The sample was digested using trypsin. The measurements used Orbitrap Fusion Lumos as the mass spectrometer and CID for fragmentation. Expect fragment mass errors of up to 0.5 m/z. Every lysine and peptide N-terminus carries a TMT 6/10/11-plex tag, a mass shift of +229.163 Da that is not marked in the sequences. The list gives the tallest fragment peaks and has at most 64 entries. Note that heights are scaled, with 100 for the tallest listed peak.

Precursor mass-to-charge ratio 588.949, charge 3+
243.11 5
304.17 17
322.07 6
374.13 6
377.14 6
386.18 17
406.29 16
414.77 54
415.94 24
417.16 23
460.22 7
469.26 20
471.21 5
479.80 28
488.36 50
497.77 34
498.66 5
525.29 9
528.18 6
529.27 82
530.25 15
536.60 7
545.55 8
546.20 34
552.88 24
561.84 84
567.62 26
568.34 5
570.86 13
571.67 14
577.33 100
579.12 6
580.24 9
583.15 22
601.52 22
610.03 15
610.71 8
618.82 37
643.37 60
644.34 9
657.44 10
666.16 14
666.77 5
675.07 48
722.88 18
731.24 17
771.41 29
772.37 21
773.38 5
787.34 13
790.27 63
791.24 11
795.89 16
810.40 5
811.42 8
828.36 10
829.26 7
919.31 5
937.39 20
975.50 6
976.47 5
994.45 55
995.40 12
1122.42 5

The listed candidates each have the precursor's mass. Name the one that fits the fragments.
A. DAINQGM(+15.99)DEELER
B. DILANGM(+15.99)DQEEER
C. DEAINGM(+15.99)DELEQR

A; DAINQGM(+15.99)DEELER.

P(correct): 99%
Fragment annotation:
  304.17 y2
  417.16 y3
  546.20 y4
  790.27 y6
  937.39 y7
  469.26 y7++
  994.45 y8
  497.77 y8++
  1122.42 y9
  561.84 y9++
  618.82 y10++
  529.27 b3
  643.37 b4
  771.41 b5
  386.18 b5++
  828.36 b6
  414.77 b6++
  975.50 b7
  488.36 b7++
  731.24 b11++
  795.89 b12++
  528.18 y4-H2O
  919.31 y7-H2O
  460.22 y7-H2O++
  552.88 y9-H2O++
  810.40 b6-H2O
  811.42 b6-NH3
  536.60 b8-H2O++
  583.15 parent-H2O+++
  530.25 b3 iso1
  644.34 b4 iso1
  791.24 y6 iso1
  829.26 b6 iso1
  995.40 y8 iso1